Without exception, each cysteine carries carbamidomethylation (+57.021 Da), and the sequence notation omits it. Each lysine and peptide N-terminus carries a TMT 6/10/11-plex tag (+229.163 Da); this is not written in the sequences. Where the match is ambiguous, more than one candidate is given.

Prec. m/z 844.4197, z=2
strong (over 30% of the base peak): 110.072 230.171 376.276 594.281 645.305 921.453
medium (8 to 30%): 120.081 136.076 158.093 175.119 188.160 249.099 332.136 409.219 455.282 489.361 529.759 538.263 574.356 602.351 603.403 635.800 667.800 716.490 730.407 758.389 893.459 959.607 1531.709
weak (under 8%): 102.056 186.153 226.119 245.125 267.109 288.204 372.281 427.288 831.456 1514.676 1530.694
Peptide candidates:
  PQFQTW(+3.99)EEFSR: 90%
Mass error: +2.6 ppm
Share of listed intensity explained: 31%
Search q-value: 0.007
Source protein: Signal recognition particle 9 kDa protein (Srp9, P49962)
Protein positions: 2-12
Protein's organism: Mus musculus
Measured neutral mass: 1686.825 Da
Order not fixed by the main ion series: P1-Q2, W6-E7, F9-S10
Labelled peaks:
175.12,y1
409.22,y3
538.26,y4
455.28,b2
602.35,b3
730.41,b4
831.46,b5
158.09,y1-NH3
245.13,y2-NH3
427.29,a2
574.36,a3
102.06,immonium E
120.08,immonium F
230.17,whole tag

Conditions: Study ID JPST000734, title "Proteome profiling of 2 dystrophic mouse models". The sample was obtained from Mus musculus. Sample details: strain: C57BL/6 background; material: tibialis anterior muscle; health: mixed: healthy and Duchenne muscular dystrophy models; time: 80 weeks of age; multiplexed genotypes: wild type, mdx, mdx52 (3 mice each); fraction: IEF fraction 54. Proteolytic enzyme: trypsin. Fragmentation was carried out by HCD, with Q Exactive as the instrument.